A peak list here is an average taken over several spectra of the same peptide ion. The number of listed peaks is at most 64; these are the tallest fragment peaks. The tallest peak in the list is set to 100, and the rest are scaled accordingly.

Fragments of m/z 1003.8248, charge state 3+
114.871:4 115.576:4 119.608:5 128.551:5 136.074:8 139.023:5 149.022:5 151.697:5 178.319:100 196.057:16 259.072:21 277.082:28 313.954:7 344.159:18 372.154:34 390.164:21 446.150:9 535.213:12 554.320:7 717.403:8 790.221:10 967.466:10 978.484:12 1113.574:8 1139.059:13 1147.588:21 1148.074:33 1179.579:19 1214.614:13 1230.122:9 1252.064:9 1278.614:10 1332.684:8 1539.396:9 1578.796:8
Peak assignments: Y immonium at 136.07; b2-H2O at 259.07; b2 at 277.08; b3-H2O at 372.15; b3 at 390.16; b4-H2O at 535.21; y6 at 717.40; y8 at 978.48; y10-CH4SO at 1113.57; y21-CH4SO^2 at 1147.59; y21-CH4SO^2 M+1 at 1148.07; y21^2 at 1179.58; y11-CH4SO at 1214.61; y11 at 1278.61; y14-CH4SO at 1578.80
Best candidate: EM[+15.9949]IYVPGDLFSVNHLTAQNM[+15.9949]PNLFAR, 0.60

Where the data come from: Species: Escherichia coli. These are HCD spectra.